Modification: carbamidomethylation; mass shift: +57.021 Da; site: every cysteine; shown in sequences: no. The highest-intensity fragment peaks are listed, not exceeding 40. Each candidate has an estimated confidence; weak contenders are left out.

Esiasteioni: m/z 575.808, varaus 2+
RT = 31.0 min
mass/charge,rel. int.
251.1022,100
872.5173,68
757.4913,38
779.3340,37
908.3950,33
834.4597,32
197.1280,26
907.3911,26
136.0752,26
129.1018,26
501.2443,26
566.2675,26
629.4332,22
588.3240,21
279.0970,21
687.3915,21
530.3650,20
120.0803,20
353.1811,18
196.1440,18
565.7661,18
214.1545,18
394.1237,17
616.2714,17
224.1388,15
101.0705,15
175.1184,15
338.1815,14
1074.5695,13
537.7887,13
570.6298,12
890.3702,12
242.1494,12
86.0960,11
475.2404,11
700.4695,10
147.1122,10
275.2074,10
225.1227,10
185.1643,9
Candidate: N[+0.9840]YDGAVAALKK
Assignment confidence: very likely, 95%
Share of listed intensity explained: 44%
Cleavages seen: 7 of 10
Observed mass: 1149.601 Da
Stretches of unproven order: N1-Y2, A7-L9
Peak labels: immonium L/I 86.0960, y1-18 129.1018, immonium Y 136.0752, y1 147.1122, int AVA 242.1494, a2 251.1022, y2 275.2074, b2 279.0970, b3 394.1237, y5 530.3650, y6 629.4332, y7 700.4695, y8 757.4913, y9 872.5173

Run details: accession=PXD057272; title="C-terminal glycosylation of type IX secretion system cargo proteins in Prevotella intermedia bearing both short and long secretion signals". The sample analysed here came from Prevotella intermedia ATCC 25611 = DSM 20706. Sample details: strain: ATCC 25611; medium: brain-heart infusion and tryptic soy broth with hemin, vitamin K and cysteine; time: 24 h growth. Enzymatic digestion was performed using trypsin. These are HCD spectra acquired on Orbitrap Fusion Lumos.